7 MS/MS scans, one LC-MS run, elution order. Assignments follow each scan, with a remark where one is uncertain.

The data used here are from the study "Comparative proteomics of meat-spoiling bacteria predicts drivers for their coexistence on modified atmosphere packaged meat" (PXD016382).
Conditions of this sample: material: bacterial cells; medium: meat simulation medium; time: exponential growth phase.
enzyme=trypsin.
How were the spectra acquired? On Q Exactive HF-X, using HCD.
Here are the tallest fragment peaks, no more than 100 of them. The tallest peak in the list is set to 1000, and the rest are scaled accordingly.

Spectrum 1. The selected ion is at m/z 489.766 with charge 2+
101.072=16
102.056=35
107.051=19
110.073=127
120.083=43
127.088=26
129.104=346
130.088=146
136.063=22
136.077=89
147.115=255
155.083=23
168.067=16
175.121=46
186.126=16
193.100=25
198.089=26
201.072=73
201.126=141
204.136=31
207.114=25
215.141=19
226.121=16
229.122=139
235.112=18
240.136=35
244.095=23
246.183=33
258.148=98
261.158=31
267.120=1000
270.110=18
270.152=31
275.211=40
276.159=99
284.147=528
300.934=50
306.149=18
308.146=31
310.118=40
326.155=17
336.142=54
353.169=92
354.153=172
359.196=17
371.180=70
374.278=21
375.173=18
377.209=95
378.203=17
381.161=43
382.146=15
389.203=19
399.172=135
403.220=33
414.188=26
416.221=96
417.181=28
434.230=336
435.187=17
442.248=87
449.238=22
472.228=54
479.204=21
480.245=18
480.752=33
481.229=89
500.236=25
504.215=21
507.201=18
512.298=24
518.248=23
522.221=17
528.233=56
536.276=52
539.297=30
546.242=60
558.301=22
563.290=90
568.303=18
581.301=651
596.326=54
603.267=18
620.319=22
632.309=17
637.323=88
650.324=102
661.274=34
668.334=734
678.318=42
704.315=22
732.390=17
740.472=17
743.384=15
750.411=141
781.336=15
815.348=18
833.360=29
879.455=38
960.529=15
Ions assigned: 129.104 -> y1-18, 147.115 -> y1, 130.088 -> y1-17, 750.411 -> y8, 201.126 -> a2, 229.122 -> b2, 637.323 -> y7, 536.276 -> y6, 879.455 -> y9, 102.056 -> immonium E, 449.238 -> y5, 378.203 -> y4
Possible identities:
  VELTSAGSSK | very likely, 90%
Molecular formula: C40H71N11O17
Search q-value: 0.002
Neutral mass: 977.517 Da
Specificity: one end was not made by the enzyme

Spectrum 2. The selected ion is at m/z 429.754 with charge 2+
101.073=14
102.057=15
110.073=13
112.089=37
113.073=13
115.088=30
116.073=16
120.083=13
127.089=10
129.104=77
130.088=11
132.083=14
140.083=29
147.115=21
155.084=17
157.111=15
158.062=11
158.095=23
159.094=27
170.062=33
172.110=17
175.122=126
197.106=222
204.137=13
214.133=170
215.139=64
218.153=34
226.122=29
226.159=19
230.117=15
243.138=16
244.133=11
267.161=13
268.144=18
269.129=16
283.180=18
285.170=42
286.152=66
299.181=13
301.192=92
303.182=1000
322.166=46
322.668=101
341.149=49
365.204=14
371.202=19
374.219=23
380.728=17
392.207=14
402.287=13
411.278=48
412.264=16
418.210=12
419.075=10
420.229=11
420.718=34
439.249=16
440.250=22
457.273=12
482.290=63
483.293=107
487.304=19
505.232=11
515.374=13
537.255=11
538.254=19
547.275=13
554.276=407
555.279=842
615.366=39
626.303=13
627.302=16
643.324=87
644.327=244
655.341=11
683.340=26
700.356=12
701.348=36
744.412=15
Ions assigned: 303.182 -> y2, 175.122 -> y1, 286.152 -> y2-17, 215.139 -> a2, 285.170 -> y2-18, 615.366 -> y5, 112.089 -> immonium R-17, 158.095 -> y1-17, 374.219 -> y3, 487.304 -> y4, 371.202 -> b3, 243.138 -> b2, 102.057 -> immonium E, 744.412 -> y6, 157.111 -> y1-18, 101.073 -> immonium Q
Possible identities:
  LEQLAQR via the M+1 peak | near certain, 99%
Molecular formula: C36H64N12O12
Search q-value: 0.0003
Neutral mass: 857.493 Da (M+1 peak)

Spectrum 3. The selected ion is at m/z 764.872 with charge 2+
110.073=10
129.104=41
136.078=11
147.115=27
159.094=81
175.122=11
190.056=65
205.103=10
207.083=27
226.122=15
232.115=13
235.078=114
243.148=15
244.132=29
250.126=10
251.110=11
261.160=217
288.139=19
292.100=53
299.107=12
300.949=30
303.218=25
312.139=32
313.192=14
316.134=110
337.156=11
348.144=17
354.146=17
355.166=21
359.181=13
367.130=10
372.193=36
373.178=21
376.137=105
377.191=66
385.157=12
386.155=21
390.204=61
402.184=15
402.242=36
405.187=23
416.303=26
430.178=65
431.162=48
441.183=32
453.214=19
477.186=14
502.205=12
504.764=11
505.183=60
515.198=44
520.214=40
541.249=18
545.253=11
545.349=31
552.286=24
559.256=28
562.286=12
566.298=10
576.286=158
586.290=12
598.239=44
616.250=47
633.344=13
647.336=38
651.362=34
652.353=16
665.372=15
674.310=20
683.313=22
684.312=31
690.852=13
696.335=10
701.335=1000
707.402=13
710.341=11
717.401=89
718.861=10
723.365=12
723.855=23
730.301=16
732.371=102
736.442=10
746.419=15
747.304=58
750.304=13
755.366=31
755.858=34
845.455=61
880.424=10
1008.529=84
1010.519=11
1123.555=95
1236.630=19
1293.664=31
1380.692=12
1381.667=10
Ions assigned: 235.078 -> b2, 732.371 -> p-64^2+, 1123.555 -> y9, 717.401 -> y6, 1008.529 -> y8, 377.191 -> a4, 845.455 -> y7, 292.100 -> b3, 129.104 -> y1-18, 520.214 -> b5, 647.336 -> y11^2+, 755.858 -> p-17^2+, 545.349 -> y4, 1293.664 -> y11, 755.366 -> p-18^2+, 147.115 -> y1, 207.083 -> a2, 416.303 -> y3, 303.218 -> y2, 405.187 -> b4, 373.178 -> int. SGID, 1236.630 -> y10, 690.852 -> y12^2+, 562.286 -> y9^2+, 502.205 -> b5-18, 1380.692 -> y12, 136.078 -> immonium Y, 504.764 -> y8^2+
Possible identities:
  M[Oxidation]SGIDYQGDEIRK via the M+1 peak | near certain, 99%
Molecular formula: C63H102N18O24S
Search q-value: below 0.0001
Neutral mass: 1527.729 Da (M+1 peak)

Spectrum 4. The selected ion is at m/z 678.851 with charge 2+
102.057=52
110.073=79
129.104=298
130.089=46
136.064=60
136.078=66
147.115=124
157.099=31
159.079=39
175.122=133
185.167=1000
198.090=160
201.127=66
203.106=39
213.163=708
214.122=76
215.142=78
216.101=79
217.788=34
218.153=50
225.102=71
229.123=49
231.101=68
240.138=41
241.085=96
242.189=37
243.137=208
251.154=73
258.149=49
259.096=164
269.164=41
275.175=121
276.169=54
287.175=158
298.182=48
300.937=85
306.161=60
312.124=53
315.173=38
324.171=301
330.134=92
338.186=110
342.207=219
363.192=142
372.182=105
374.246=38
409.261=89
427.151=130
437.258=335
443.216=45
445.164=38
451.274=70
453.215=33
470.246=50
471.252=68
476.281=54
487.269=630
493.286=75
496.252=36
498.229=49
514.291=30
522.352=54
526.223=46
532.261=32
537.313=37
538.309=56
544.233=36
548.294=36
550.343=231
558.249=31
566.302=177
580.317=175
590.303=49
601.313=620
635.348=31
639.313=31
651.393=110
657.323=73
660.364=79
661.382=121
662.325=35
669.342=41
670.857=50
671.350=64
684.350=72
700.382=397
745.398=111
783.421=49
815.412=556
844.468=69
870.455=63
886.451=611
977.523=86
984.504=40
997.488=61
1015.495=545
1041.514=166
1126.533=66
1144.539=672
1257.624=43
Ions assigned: 129.104 -> y1-18, 1041.514 -> y10, 198.090 -> b3-18, 287.175 -> a4, 147.115 -> y1, 275.175 -> y3, 977.523 -> y10-64, 216.101 -> b3, 684.350 -> y6, 201.127 -> y2-17, 136.078 -> immonium Y, 870.455 -> y8, 218.153 -> y2, 258.149 -> y3-17, 590.303 -> y12-18^2+, 783.421 -> y7, 130.089 -> y1-17, 669.342 -> p-18^2+, 984.504 -> y9, 159.079 -> b2, 315.173 -> b4, 374.246 -> y4, 537.313 -> y5
Possible identities:
  ASGVGNSVM[Oxidation]YVGAK via the M+1 peak | very likely, 90%
Molecular formula: C57H94N16O20S
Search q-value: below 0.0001
Neutral mass: 1355.687 Da (M+1 peak)

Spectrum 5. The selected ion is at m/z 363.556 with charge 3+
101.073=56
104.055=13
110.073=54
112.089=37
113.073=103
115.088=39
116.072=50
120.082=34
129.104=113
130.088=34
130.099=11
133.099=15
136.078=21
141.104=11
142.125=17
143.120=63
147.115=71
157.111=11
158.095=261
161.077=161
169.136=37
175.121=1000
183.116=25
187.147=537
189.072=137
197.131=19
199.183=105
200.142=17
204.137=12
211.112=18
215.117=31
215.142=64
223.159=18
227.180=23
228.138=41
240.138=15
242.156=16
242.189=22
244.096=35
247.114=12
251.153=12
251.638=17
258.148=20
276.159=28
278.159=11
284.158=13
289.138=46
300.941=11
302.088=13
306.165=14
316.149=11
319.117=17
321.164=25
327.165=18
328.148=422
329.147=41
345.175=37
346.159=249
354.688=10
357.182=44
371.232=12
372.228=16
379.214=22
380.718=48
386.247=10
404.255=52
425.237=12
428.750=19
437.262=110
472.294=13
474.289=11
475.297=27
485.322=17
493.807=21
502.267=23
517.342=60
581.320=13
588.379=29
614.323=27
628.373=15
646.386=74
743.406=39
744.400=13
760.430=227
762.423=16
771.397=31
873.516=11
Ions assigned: 187.147 -> a2, 760.430 -> y6, 129.104 -> y1-18, 437.262 -> y7^2+, 646.386 -> y5, 147.115 -> y1, 215.142 -> b2, 517.342 -> y4, 404.255 -> y3, 380.718 -> y6^2+, 357.182 -> int. INE, 743.406 -> y6-17, 130.088 -> y1-17, 276.159 -> y2, 493.807 -> y8^2+, 258.148 -> y2-18, 428.750 -> y7-17^2+, 197.131 -> b2-18, 628.373 -> y5-18, 371.232 -> int. ELK, 873.516 -> y7, 386.247 -> y3-18
Possible identities:
  TLINELKEK via the M+1 peak | near certain, 99%
Molecular formula: C48H86N12O16
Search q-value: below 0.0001
Neutral mass: 1087.646 Da (M+1 peak)

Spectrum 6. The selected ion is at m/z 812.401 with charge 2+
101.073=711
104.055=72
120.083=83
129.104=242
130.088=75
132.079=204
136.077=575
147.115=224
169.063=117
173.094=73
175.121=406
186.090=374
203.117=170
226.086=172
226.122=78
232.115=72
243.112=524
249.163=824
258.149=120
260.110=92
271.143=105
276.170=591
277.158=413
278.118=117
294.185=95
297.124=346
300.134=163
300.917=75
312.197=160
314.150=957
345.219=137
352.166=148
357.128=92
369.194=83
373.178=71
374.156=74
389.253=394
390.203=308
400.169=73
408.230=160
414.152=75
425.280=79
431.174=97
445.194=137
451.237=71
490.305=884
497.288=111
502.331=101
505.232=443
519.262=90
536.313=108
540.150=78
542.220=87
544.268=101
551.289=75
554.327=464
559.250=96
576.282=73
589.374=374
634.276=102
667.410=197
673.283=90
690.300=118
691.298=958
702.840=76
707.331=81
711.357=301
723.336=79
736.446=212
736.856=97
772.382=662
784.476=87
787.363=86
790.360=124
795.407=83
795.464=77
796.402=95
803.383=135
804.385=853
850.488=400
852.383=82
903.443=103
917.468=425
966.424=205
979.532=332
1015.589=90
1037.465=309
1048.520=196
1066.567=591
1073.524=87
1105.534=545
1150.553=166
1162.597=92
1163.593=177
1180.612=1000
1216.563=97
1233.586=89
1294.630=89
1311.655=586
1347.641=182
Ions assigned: 691.298 -> y6, 804.385 -> y7, 249.163 -> a2, 101.073 -> immonium Q, 136.077 -> immonium Y, 1105.534 -> y10, 505.232 -> y4, 917.468 -> y8, 277.158 -> b2, 390.203 -> y3, 129.104 -> y1-18, 147.115 -> y1, 1048.520 -> y9, 1347.641 -> y12, 300.134 -> int. NQG, 258.149 -> y2-18, 690.300 -> b6-17, 634.276 -> y5, 544.268 -> y10-18^2+, 431.174 -> int. NQGM, 673.283 -> y6-18, 519.262 -> b4, 1233.586 -> y11, 787.363 -> y7-17, 707.331 -> b6, 130.088 -> y1-17, 576.282 -> b5, 104.055 -> immonium M, 373.178 -> y3-17
Possible identities:
  LYNQGMILGEN[Deamidated]NEK | very likely, 95%
  LYNQGMILGENN[Deamidated]EK | long shot, 5%
Molecular formula: C69H110N18O25S
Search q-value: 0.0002
Neutral mass: 1622.787 Da

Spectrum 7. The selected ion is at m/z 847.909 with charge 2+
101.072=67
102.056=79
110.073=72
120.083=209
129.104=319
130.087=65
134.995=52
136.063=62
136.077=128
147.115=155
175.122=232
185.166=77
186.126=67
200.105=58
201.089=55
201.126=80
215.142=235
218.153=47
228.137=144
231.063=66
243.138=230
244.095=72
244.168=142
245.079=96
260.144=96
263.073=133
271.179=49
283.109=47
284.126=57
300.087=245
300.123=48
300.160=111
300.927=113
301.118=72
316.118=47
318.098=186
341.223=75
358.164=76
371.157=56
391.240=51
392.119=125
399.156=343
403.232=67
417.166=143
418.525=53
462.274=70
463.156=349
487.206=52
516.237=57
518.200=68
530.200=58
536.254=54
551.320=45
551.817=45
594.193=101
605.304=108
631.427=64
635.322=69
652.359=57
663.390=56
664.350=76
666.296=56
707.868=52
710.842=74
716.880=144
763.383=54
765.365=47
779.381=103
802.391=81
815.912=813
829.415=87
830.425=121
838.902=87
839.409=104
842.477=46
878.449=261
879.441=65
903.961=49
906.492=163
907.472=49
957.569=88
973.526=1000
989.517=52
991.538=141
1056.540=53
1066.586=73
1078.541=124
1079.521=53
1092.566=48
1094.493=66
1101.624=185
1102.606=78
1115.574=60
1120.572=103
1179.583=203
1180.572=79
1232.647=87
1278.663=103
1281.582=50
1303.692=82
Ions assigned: 815.912 -> p-64^2+, 399.156 -> b4-18, 129.104 -> y1-18, 300.087 -> b3-18, 120.083 -> immonium F, 1179.583 -> y11, 318.098 -> b3, 906.492 -> y8, 147.115 -> y1, 417.166 -> b4, 244.168 -> y2, 1078.541 -> y10, 839.409 -> p-17^2+, 1278.663 -> y12, 838.902 -> p-18^2+, 462.274 -> y4, 231.063 -> b2, 130.087 -> y1-17, 516.237 -> b5, 391.240 -> y3
Possible identities:
  DDSVVTGDPM[Oxidation]SIAFPK | likely, 70%
Neutral mass: 1693.803 Da